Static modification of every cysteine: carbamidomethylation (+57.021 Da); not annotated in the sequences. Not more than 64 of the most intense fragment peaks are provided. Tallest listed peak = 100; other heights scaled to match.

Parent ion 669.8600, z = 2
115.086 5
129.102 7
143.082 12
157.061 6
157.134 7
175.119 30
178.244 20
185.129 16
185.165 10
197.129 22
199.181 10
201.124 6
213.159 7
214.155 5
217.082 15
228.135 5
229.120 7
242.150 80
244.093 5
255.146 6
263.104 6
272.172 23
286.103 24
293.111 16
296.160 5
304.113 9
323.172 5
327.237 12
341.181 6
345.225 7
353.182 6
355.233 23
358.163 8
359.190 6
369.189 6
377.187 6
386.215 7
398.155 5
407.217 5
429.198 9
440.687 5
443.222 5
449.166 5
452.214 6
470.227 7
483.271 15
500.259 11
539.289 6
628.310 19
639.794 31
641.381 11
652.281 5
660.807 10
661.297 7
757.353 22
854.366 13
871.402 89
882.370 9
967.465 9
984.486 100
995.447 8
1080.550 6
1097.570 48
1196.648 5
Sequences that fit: {"AAVIINEQNNPR": "99%"}
Modifications: none
Theoretical neutral mass: 1337.7052 Da
Precursor error: +0.2 ppm
Backbone bonds with an ion: 10 of 11
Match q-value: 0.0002
Source protein: Large ribosomal subunit protein uL14 (rplN, Q2RFQ7)
Position in protein: 83-94
Protein's organism: Moorella thermoacetica
Order not shown by the fragments: none
Fragment assignments:
y8 984.49
y7 871.40
b3 242.15
y9 1097.57
y1 175.12
b4 355.23
y2 272.17
y6 757.35
y5 628.31
a4 327.24
b2 143.08
y4 500.26
internal VI-CO 185.17
y8-NH3 967.47
y3 386.22
internal VI 213.16
y2-NH3 255.15
y9-NH3 1080.55
y3-NH3 369.19
internal IN 228.14
y10 1196.65
a2 115.09
a3 214.16
internal NE 244.09

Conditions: The sample was prepared from Moorella thermoacetica ATCC 39073. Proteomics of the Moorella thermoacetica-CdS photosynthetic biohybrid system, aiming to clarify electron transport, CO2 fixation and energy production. Conditions of this sample: strain: ATCC 39073. Protease used: trypsin. These are HCD spectra acquired on Orbitrap Fusion Lumos.